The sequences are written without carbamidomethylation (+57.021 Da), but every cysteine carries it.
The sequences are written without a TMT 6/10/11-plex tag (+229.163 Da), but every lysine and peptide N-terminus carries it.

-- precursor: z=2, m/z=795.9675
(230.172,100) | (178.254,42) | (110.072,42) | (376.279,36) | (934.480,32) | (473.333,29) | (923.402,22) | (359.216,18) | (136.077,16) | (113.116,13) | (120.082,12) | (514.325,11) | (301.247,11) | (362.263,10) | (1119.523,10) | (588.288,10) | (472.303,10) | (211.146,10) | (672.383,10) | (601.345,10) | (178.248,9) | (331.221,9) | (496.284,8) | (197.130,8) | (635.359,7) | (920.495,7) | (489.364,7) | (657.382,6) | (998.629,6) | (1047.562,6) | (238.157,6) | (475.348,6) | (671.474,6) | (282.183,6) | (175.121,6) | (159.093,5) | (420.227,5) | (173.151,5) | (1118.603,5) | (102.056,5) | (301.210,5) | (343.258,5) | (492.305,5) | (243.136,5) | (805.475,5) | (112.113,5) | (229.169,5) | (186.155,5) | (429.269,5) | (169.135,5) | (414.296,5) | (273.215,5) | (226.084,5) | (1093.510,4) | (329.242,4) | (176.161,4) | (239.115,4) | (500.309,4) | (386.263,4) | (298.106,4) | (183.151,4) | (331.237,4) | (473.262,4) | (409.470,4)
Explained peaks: y1 +K at 376.279, y2 +P at 473.333, b1 +E at 359.216, b2 +I at 472.303, b3 +E at 601.345, b4 +A at 672.383, b6 +FD at 934.480, b7 +I at 1047.562, b8 +A at 1118.603, a1 at 331.221, int. IAP at 282.183, E immonium at 102.056, F immonium at 120.082, tag ion at 230.172
Likeliest peptide: EIEAFDIAPK (99%)
Modifications: only the fixed ones
Molecular formula: C68[13C]8H121N13[15N]2O21
Calculated mass: 1589.9071 Da
Intensity explained: 42%
Backbone bonds with an ion: 8 of 9
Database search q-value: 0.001
Source protein: Beta-lactamase domain protein (Dhaf_1031, B8FZL7)
Species: Desulfitobacterium hafniense
Order not shown by the fragments: F5-D6

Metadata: The specimen is from Desulfitobacterium hafniense DCB-2. Cell pellets sonicated, SDS-solubilised, FASP digestion with Lys-C/trypsin, TMT10plex labelling, pooled, OFF-Gel fractionation into 12 fractions; nano RP C18 LC on Orbitrap Fusion Lumos, top-speed DDA with HCD. Sample conditions: strain: DCB-2; material: cells; extract: OFF-Gel peptide fraction; fraction: 01. Proteolysis was carried out with trypsin. How were the spectra acquired? On Orbitrap Fusion Lumos, using HCD.